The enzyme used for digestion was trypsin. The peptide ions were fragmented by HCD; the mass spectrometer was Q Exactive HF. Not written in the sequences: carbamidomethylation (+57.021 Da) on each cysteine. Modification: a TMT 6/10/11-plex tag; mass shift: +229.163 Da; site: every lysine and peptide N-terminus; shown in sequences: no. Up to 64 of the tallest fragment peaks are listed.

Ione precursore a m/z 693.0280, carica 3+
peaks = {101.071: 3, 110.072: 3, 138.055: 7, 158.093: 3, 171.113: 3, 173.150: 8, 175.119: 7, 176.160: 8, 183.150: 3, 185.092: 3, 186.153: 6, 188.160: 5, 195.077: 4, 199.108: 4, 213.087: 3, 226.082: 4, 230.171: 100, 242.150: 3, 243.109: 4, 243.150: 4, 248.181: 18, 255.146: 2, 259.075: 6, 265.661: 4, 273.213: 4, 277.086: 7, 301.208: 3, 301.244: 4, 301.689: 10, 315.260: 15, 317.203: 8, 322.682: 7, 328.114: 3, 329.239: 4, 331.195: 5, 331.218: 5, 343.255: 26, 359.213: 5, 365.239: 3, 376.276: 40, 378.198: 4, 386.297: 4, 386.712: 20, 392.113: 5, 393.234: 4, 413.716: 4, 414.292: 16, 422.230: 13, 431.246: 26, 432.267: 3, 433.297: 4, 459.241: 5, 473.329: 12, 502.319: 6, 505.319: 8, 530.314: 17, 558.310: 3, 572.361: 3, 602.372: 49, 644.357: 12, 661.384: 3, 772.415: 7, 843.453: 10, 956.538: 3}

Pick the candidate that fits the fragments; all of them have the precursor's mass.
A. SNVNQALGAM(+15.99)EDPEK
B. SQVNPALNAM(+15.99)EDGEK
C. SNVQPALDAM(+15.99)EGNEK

A fits best.

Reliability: 0.99
Labelled peaks: y1 376.276; y2 505.319; y3 602.372; y3++ 301.689; b1 317.203; b2 431.246; b3 530.314; b4 644.357; b5 772.415; b6 843.453; b7 956.538; a3 502.319; int. ALG 242.150; int. M(+15.99)ED 392.113; imm(Q) 101.071; whole tag 230.171